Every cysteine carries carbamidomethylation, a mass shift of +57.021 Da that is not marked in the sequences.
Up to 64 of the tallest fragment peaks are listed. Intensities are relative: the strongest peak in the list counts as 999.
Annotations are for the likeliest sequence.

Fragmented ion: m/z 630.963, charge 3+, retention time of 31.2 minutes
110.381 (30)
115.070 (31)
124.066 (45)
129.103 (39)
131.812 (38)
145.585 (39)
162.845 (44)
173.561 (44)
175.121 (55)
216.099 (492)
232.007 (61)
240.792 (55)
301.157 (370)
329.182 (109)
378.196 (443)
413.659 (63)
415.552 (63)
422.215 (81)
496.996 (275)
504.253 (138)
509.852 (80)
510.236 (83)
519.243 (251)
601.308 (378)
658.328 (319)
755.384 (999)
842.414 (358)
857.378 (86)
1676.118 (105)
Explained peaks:
y1 +R	175.121
y5	504.253
y6 +P	601.308
y6(2+)	301.157
y7 +G	658.328
y8 +P	755.384
y8(2+)	378.196
y9 +S	842.414
b2 +SQ	216.099
b3 +L	329.182
y2-17(2+)	115.070
int PGPSGN	510.236
First choice: SQLQSM[Oxidation]QTESPGPSGNAR, 90%
PTMs: oxidation on M6
Share of listed intensity explained: 73%
Backbone bonds with an ion: 8 of 17
From protein: Transmembrane protein 139 (TMEM139, Q8IV31)
Protein positions: 65-82
Taxon: Homo sapiens
Order taken from the database: S1-Q2, Q4-E9, S14-A17

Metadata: Sample origin: Homo sapiens. The peptides come from proteins digested with trypsin. Fragmentation technique: HCD.